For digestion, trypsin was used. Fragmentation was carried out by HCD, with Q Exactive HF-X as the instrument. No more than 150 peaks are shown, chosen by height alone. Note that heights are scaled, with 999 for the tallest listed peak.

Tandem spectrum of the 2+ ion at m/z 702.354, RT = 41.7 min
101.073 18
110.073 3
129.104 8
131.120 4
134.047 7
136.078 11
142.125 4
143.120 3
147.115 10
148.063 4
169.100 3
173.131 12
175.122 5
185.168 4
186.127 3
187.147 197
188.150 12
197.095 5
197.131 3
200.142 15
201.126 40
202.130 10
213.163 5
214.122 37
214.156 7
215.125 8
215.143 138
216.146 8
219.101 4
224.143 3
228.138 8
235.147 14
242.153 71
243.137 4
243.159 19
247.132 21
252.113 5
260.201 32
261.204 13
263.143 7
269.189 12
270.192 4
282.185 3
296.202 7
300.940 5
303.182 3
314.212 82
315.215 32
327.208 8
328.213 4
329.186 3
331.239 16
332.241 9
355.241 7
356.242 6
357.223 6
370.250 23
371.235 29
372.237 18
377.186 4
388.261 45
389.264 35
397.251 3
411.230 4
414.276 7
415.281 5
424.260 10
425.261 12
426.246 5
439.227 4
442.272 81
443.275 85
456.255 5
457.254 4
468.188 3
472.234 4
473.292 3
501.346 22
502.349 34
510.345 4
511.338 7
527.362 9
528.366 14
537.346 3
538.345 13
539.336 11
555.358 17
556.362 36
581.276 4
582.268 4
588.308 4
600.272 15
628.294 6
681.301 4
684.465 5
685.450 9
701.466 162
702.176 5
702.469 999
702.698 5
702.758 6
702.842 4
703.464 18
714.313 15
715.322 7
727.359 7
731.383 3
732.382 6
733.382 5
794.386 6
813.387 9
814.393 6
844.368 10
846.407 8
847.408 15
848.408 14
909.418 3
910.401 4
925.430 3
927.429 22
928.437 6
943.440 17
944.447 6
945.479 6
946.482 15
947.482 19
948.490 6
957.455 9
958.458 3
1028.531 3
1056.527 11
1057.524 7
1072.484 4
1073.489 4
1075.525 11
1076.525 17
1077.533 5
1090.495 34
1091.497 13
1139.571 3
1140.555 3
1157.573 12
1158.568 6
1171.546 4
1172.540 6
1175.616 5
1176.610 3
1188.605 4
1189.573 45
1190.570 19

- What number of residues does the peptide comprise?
  The peptide has 12 residues.

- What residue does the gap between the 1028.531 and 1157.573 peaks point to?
  A gap of 129.042 fits glutamate (E), residue mass 129.043.

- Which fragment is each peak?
  m/z 187.147: a2
m/z 215.143: b2
m/z 314.212: b3
m/z 1189.573: y10
m/z 1090.495: y9
m/z 315.215: b3 iso1
m/z 927.429: y8
m/z 247.132: y2
m/z 1190.570: y10 iso1
m/z 714.313: y6
m/z 600.272: y5
m/z 1091.497: y9 iso1
m/z 1157.573: b10
m/z 188.150: a2 iso1
m/z 136.078: Imm-Y
m/z 813.387: y7
m/z 216.146: b2 iso1
m/z 715.322: y6 iso1
m/z 134.047: y1
m/z 296.202: b3-H2O
m/z 1172.540: y10-NH3
m/z 814.393: y7 iso1
m/z 928.437: y8 iso1
m/z 1158.568: b10 iso1
m/z 1073.489: y9-H2O iso1
m/z 377.186: int. VYN
m/z 910.401: y8-NH3
m/z 1171.546: y10-H2O
m/z 1072.484: y9-H2O
m/z 909.418: y8-H2O
m/z 1028.531: b9
m/z 197.131: b2-H2O
m/z 110.073: Imm-H
m/z 1140.555: b10-NH3
m/z 1139.571: b10-H2O
m/z 468.188: int. NHSE

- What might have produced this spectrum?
  TIVYNVNHSELD - 0.99